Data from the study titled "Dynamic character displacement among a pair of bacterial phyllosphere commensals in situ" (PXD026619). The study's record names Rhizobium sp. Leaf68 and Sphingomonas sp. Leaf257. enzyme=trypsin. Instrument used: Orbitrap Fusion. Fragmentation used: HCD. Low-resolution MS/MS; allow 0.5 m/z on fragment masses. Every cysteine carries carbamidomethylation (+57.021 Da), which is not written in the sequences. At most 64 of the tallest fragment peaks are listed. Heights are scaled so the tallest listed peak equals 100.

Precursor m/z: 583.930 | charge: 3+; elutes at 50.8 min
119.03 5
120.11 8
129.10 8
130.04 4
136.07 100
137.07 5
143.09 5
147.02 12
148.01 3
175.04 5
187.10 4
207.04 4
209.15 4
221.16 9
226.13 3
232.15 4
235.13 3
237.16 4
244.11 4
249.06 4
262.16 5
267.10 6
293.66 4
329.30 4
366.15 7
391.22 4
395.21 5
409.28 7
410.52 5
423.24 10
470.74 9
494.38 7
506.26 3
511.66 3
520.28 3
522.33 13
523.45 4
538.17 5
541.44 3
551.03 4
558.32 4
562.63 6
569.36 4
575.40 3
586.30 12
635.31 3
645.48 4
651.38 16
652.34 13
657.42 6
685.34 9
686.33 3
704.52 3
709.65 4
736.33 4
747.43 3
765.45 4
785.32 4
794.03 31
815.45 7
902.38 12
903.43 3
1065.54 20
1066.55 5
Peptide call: YGVEHVYSYNEFDK
Assignment confidence: 99%
Modified residues: none
Theoretical neutral mass: 1748.7682 Da
Bonds covered: 11 of 13
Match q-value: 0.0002
Order not fixed by the main ion series: V3-E4, N10-E11
Peak assignments:
y1 147.02
y2 262.16
y3 409.28
y5 652.34
y6 815.45
y7 902.38
y8 1065.54
y10^2 651.38
y12^2 765.45
y13^2 794.03
b2 221.16
b5 586.30
b5^2 293.66
b6 685.34
y1-H2O 129.10
y3-H2O 391.22
y4-H2O 520.28
y5-NH3 635.31
a5 558.32
a6 657.42
imm F 120.11
imm Y 136.07
b6+i 686.33
y7+i 903.43
y8+i 1066.55